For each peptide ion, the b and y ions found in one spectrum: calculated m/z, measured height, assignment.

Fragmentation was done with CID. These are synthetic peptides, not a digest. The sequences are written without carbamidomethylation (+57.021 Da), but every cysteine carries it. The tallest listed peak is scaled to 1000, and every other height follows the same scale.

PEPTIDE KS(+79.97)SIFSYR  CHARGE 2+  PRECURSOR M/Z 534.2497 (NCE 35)
772.399 (1000) (y6)
572.283 (730) (y4)
425.214 (560) (y3)
939.397 (550) (y7)
496.217 (200) (b4)
685.367 (200) (y5)
296.101 (160) (b2)
338.182 (160) (y2)
175.119 (90) (y1)
470.202 (80) (y7^2)
893.380 (70) (b7)
643.285 (50) (b5)
730.317 (40) (b6)
383.133 (30) (b3)
447.194 (30) (b7^2)
248.612 (20) (b4^2)
286.645 (20) (y4^2)
343.187 (20) (y5^2)

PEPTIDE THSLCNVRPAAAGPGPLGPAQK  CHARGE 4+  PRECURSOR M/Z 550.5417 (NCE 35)
745.370 (1000) (b15^2)
668.333 (990) (b13^2)
497.249 (580) (b15^3)
355.713 (440) (y7^2)
710.420 (340) (y7)
500.283 (330) (y5)
432.751 (300) (y9^2)
586.302 (260) (b18^3)
639.822 (200) (b12^2)
567.817 (190) (y13^2)
529.600 (170) (b16^3)
443.261 (160) (y4)
461.261 (110) (y10^2)
685.018 (110) (b21^3)
478.242 (100) (b14^3)
587.646 (100) (y18^3)
445.891 (80) (b13^3)
533.267 (80) (b9^2)
604.304 (70) (b11^2)
767.441 (70) (y8)
613.367 (40) (y6)
850.438 (40) (b17^2)
878.949 (40) (b18^2)
357.155 (30) (b6^2)
239.114 (20) (b2)
426.884 (20) (b12^3)
532.298 (20) (y12^2)
568.785 (20) (b10^2)
642.332 (20) (b20^3)
534.302 (10) (y17^3)
618.653 (10) (b19^3)
654.351 (10) (y20^3)
864.494 (10) (y9)

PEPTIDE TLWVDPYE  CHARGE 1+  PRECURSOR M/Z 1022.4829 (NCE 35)
615.314 (1000) (b5)
408.177 (910) (y3)
523.203 (890) (y4)
808.351 (750) (y6)
875.430 (720) (b7)
401.218 (650) (b3)
622.272 (260) (y5)
500.287 (170) (b4)
311.124 (90) (y2)
712.366 (70) (b6)